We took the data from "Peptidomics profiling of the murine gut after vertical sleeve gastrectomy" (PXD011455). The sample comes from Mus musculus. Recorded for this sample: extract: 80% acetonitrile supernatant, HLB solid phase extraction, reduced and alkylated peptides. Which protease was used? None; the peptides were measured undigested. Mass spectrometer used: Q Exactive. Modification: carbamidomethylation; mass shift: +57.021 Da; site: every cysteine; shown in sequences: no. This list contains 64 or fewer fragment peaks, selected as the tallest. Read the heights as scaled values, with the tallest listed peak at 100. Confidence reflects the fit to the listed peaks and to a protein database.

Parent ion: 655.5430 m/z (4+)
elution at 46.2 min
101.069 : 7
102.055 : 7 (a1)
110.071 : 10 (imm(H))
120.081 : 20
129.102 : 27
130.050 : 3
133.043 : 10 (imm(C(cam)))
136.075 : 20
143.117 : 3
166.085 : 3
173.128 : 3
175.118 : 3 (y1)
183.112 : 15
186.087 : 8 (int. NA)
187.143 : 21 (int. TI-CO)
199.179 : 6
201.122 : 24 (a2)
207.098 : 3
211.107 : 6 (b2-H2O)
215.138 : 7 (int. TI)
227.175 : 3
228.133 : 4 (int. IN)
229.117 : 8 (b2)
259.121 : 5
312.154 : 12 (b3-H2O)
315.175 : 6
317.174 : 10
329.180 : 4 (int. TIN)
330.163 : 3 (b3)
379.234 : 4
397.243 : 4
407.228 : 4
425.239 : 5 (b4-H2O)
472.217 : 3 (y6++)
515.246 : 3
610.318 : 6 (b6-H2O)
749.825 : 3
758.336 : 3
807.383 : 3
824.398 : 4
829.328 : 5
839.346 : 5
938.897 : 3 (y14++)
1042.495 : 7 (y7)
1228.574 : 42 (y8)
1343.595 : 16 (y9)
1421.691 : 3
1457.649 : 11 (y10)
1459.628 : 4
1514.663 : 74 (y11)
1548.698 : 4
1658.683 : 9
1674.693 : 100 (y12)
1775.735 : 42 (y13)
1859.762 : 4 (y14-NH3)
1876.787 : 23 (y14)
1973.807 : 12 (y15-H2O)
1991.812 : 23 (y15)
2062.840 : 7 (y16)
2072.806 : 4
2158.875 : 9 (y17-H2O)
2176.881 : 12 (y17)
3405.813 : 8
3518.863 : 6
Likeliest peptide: EVTINADTTCGNDWVCEHRWR
Reliability: 99%
Lower-ranked matches: none close
Modifications: only the fixed ones | Formula: C109H163N35O37S2 | Cleavages seen: 15 of 20 | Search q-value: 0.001